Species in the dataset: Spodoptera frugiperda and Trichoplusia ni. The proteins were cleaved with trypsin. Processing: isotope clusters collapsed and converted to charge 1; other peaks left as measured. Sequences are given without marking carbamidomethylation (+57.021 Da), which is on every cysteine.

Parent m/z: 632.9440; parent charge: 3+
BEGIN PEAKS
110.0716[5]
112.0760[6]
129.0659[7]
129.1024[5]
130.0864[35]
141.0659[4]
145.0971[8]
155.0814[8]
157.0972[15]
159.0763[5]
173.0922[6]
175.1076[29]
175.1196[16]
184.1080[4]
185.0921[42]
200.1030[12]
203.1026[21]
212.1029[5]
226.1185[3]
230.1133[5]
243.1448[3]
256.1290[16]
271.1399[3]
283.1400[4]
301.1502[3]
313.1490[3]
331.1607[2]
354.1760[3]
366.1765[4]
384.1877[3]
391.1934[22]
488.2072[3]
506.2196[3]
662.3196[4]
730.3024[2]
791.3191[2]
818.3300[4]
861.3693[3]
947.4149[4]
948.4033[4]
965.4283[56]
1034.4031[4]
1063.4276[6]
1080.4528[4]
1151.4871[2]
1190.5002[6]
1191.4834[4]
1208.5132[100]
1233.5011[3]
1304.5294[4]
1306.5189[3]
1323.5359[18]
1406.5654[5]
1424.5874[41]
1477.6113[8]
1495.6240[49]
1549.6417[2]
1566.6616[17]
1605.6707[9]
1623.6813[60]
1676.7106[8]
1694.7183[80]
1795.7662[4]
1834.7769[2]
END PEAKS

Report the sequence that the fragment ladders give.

The precursor is at m/z 632.9440, its charge is 3+, and its neutral mass is 1895.810 Da.

y ions: C-terminus first, starting mass water plus a proton (19.018):
y1 175.1196: +156.1018 = R
y3 391.1934: +216.0738 = a gap that may be D + T, or E + S (this step gives no order)
y4 506.2196: +115.0262 = D
y5 662.3196: +156.1000 = R
y? 965.4283: +303.1087 = a stretch of undetermined residues
y? 1080.4528: +115.0245 = D
y? 1151.4871: +71.0343 = A
y? 1208.5132: +57.0261 = G
y? 1323.5359: +115.0227 = D
y? 1424.5874: +101.0515 = T
y? 1495.6240: +71.0366 = A
y? 1566.6616: +71.0376 = A
y? 1623.6813: +57.0197 = G
y? 1694.7183: +71.0370 = A
y? 1795.7662: +101.0479 = T
The last y ion falls 101.05 short of MH+, which corresponds to T

b ladder as read from the N-terminus, with a proton (1.007) as the base:
b2 203.1026: +202.0953 = a gap that may be A + M, or T + T (this step gives no order)
b? 331.1607: +128.0581 = a gap that may be Q, or A + G (this step gives no order)

Result: TTAGAATDGAD[303.1087]RD[216.0738]R, incomplete where a mass is shown.

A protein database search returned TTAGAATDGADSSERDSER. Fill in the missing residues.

- SSE: calculated 303.107, observed 303.1087
- SE: calculated 216.075, observed 216.0738
The peptide's calculated mass is 1895.809 Da.

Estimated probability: 99%
Peak identities:
- y1, 175.12
- y3, 391.19
- y4, 506.22
- y5, 662.32
- y8, 965.43
- y9, 1080.45
- y10, 1151.49
- y11, 1208.51
- y12, 1323.54
- y13, 1424.59
- y14, 1495.62
- y15, 1566.66
- y16, 1623.68
- y17, 1694.72
- y18, 1795.77
- b2, 203.10
- b4, 331.16
- y4-18, 488.21
- y7-17, 861.37
- y8-18, 947.41
- y8-17, 948.40
- y9-17, 1063.43
- y11-18, 1190.50
- y11-17, 1191.48
- y12-17, 1306.52
- y13-18, 1406.57
- y14-18, 1477.61
- y15-17, 1549.64
- y16-18, 1605.67
- y17-18, 1676.71
- b2-18, 185.09
- b3-18, 256.13
- b4-18, 313.15
- b5-18, 384.19
- a2, 175.11
- int AG, 129.07
- int TA-28, 145.10
- int TA-18, 155.08
- int TA, 173.09
- int AGA, 200.10
- int TAG-18, 212.10
- int TAG, 230.11
- int AGAA, 271.14
- int TAGA, 301.15